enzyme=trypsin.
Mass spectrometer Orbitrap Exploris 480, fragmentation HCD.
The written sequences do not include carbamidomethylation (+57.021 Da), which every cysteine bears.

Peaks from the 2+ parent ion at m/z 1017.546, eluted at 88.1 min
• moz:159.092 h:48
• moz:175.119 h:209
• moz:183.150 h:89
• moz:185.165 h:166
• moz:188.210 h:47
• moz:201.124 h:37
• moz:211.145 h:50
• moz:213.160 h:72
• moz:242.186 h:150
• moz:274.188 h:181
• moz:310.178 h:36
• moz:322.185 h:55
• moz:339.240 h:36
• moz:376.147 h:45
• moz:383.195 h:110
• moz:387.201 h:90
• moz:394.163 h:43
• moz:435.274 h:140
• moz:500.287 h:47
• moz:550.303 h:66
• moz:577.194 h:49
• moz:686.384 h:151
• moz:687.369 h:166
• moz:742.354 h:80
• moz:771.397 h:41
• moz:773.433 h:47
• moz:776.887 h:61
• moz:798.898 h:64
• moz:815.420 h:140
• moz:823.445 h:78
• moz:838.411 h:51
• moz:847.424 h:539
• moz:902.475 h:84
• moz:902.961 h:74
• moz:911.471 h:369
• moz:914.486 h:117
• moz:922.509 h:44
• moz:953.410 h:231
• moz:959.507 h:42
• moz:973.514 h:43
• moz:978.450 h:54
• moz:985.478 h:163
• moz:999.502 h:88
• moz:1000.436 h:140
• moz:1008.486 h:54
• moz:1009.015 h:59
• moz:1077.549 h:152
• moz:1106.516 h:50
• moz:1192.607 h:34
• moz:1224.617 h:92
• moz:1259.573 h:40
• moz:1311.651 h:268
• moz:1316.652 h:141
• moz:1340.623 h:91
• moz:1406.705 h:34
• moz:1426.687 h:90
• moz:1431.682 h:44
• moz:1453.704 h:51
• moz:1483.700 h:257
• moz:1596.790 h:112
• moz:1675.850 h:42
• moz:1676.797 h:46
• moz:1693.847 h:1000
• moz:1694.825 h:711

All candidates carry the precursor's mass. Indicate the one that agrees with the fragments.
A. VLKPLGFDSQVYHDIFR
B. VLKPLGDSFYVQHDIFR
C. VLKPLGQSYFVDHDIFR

Best fit: B
How many b and y ions does each candidate match? 15 for A, 19 for B and 14 for C.

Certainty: confident
What each peak is: [(175.119, "y1"), (183.150, "int(PL-CO)"), (185.165, "a2"), (211.145, "int(PL)"), (213.160, "b2"), (242.186, "int(LK)"), (322.185, "y2"), (339.240, "int(LKP)"), (383.195, "int(PLGD)"), (435.274, "y3"), (550.303, "y4"), (687.369, "y5"), (742.354, "y12++"), (798.898, "y13++"), (815.420, "y6"), (838.411, "y14-H2O++"), (847.424, "y14++"), (902.475, "y15-H2O++"), (902.961, "y15-NH3++"), (911.471, "y15++"), (914.486, "y7"), (959.507, "y16-NH3++"), (1077.549, "y8"), (1224.617, "y9"), (1311.651, "y10"), (1426.687, "y11"), (1483.700, "y12"), (1596.790, "y13"), (1675.850, "y14-H2O"), (1676.797, "y14-NH3"), (1693.847, "y14")]